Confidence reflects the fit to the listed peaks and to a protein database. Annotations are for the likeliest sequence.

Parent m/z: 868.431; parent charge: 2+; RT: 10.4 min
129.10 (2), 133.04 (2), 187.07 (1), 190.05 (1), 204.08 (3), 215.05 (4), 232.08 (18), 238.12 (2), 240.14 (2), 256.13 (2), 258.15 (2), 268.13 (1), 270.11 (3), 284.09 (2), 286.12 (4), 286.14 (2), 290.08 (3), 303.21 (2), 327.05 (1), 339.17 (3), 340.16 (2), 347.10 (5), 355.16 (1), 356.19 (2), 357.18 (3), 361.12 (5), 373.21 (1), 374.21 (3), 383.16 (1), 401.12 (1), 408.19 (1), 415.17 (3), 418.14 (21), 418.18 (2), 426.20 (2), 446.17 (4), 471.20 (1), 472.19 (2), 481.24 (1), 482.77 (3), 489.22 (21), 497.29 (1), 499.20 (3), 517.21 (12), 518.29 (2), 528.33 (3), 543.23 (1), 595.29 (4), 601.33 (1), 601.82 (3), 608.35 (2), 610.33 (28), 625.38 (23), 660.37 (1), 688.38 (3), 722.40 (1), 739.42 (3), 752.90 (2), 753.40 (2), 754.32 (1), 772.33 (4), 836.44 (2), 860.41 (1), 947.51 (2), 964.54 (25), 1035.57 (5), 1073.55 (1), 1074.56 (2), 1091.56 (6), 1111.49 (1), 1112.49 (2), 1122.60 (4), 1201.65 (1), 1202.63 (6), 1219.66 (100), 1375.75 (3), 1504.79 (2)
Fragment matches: 129.10 is y(1)-H2O+; 133.04 is C(cam) immonium; 187.07 is internal EG; 204.08 is a(2)+; 232.08 is b(2)+; 238.12 is internal PSA-H2O; 256.13 is internal PSA; 268.13 is internal EGV-H2O; 286.14 is internal EGV; 290.08 is internal C[Carbamidomethyl]E; 303.21 is y(2)+; 340.16 is internal PQN; 347.10 is internal C[Carbamidomethyl]EG; 361.12 is b(3)+; 418.14 is b(4)+; 446.17 is internal C[Carbamidomethyl]EGV; 481.24 is internal PSAPQ; 482.77 is y(8)++; 489.22 is a(5)+; 499.20 is b(5)-H2O+; 517.21 is b(5)+; 518.29 is y(9)++; 528.33 is y(4)+; 595.29 is internal PSAPQN; 601.33 is y(11)-H2O++; 601.82 is y(11)-NH3++; 608.35 is y(5)-NH3+; 610.33 is y(11)++; 625.38 is y(5)+; 688.38 is y(13)++; 739.42 is y(6)+; 752.90 is y(14)++; 753.40 is y(14)++ iso1; 754.32 is b(8)-H2O+; 772.33 is b(8)+; 947.51 is y(8)-NH3+; 964.54 is y(8)+; 1035.57 is y(9)+; 1111.49 is b(11)+; 1112.49 is b(11)+ iso1; 1122.60 is y(10)+; 1201.65 is y(11)-H2O+; 1202.63 is y(11)-NH3+; 1219.66 is y(11)+; 1375.75 is y(13)+; 1504.79 is y(14)+
Assignment: AC[Carbamidomethyl]EGVPSAPQNPPQRK, probability 0.99
Mods: carbamidomethylation on C2; Formula: C72H118N24O24S; Theoretical neutral mass: 1734.8472 Da; Explained intensity: 84%; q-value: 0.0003; Source protein: Histone-lysine N-methyltransferase SETD5 (SETD5, Q9C0A6); Protein positions: 1049-1064; Order not fixed by the main ion series: A1-C2, P9-Q10, P13-Q14, R15-K16

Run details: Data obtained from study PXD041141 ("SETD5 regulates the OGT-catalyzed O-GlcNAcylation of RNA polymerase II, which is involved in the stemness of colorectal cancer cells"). Organism(s): Homo sapiens. The study asks how SETD5 drives stemness of colorectal cancer cells and whether it mediates OGT-catalyzed O-GlcNAcylation of RNA polymerase II. For mass spectrometry, Flag-tagged SETD5 was expressed in HEK293T cells together with OGT under OGA inhibitor (Thiamet-G) treatment, immunoprecipitated, and gel-digested to map its O-GlcNAcylation sites. Anti-FLAG immunoprecipitation of SETD5, SDS-PAGE band excision, in-gel tryptic digestion; nanoLC C18 on an Orbitrap Fusion Lumos with HCD and oxonium-ion-triggered EThcD, data-dependent acquisition. Proteins were digested with trypsin. Instrument and fragmentation method: Orbitrap Fusion Lumos, HCD.